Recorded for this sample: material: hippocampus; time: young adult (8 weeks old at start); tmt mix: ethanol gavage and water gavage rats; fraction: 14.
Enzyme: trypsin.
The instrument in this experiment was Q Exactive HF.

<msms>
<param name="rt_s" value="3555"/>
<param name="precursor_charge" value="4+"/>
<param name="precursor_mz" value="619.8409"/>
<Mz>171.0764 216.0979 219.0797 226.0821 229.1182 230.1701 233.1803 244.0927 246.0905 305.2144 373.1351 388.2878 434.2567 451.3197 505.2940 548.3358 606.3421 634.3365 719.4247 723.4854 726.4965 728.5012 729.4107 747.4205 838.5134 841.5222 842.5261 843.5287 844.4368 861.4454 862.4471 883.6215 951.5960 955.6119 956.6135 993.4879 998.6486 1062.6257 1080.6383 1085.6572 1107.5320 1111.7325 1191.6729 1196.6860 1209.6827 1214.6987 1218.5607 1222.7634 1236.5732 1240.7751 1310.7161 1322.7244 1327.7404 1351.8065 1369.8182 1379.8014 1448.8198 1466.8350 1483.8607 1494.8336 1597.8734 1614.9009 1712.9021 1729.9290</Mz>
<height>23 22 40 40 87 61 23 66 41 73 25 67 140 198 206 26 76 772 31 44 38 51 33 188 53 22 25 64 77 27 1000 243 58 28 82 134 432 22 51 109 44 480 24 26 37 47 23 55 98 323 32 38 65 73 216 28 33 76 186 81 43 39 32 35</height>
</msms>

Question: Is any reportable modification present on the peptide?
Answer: Yes, a TMTpro tag on the N-terminus, a TMTpro tag on K12 and a TMTpro tag on K13.

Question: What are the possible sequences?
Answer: (tmtpro)-EAELDMNEELDK(tmtpro)K(tmtpro)
Probability correct: 99%

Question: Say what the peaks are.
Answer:
y1 +K(tmtpro)	451.3197
y2 +K(tmtpro)	883.6215
y3 +D	998.6486
y4 +L	1111.7325
y5 +E	1240.7751
y6 +E	1369.8182
y7 +N	1483.8607
y8 +M	1614.9009
y9 +D	1729.9290
b1 +(tmtpro)-E	434.2567
b2 +A	505.2940
b3 +E	634.3365
b4 +L	747.4205
b5 +D	862.4471
b6 +M	993.4879
b7 +N	1107.5320
b8 +E	1236.5732
y5-H2O	1222.7634
y6-H2O	1351.8065
y7-NH3	1466.8350
y8-NH3	1597.8734
y9-NH3	1712.9021
b4-H2O	729.4107
b5-H2O	844.4368
b8-H2O	1218.5607
a3	606.3421
a4	719.4247
NE-CO internal	216.0979
NE-H2O internal	226.0821
LD internal	229.1182
NE internal	244.0927
MN internal	246.0905
NEE internal	373.1351
DK(tmtpro) internal	548.3358
tag ion	305.2144

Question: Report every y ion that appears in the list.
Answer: y1, y2, y3, y4, y5, y6, y7, y8 and y9.

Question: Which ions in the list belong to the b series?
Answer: b1, b2, b3, b4, b5, b6, b7 and b8.

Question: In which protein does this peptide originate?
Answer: Platelet-activating factor acetylhydrolase IB subunit alpha (Pafah1b1, P63004), residues 34 to 46.